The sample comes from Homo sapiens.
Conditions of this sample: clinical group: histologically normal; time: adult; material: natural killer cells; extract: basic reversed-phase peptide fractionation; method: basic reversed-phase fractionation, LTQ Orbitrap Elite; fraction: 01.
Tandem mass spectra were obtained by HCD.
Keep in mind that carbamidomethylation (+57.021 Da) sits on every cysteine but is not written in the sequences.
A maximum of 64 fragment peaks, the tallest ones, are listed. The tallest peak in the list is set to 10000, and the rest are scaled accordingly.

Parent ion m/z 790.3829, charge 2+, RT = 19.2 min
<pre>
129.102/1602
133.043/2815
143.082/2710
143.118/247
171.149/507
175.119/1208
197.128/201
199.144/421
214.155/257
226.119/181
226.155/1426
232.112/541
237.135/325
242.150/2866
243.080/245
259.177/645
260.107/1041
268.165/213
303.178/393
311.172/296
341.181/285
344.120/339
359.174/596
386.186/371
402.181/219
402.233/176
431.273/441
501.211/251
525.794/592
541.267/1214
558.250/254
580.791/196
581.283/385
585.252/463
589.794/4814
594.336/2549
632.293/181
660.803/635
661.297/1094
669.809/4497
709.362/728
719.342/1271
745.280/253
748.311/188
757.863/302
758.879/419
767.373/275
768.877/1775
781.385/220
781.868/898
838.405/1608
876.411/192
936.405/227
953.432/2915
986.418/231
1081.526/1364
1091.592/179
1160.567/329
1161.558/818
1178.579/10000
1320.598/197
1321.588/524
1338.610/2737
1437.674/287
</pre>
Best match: (+43.01)-VVCPKDEDYKQR - 99%
Elemental formula: C66H106N20O23S | Monoisotopic mass: 1578.7460 Da | Explained intensity: 84% | Observed mass: 1578.751 Da | Residues whose order the peaks leave open: none
What each peak is: 133.04 = C(cam) immonium, 143.08 = b1, 175.12 = y1, 214.16 = a2, 226.16 = internal-PK, 232.11 = internal-VC-CO, 242.15 = b2, 260.11 = internal-VC, 303.18 = y2, 341.18 = internal-PKD, 386.19 = internal-CPK, 402.18 = b3, 431.27 = y3, 501.21 = internal-CPKD, 541.27 = y8^2, 580.79 = y9-H2O^2, 581.28 = y9-NH3^2, 585.25 = internal-PKDED, 589.79 = y9^2, 594.34 = y4, 660.80 = y10-H2O^2, 661.30 = y10-NH3^2, 669.81 = y10^2, 709.36 = y5, 719.34 = y11^2, 748.31 = internal-PKDEDY, 781.87 = p-NH3^2, 838.41 = y6, 936.41 = y7-NH3, 953.43 = y7, 986.42 = b8, 1081.53 = y8, 1160.57 = y9-H2O, 1161.56 = y9-NH3, 1178.58 = y9, 1320.60 = y10-H2O, 1321.59 = y10-NH3, 1338.61 = y10, 1437.67 = y11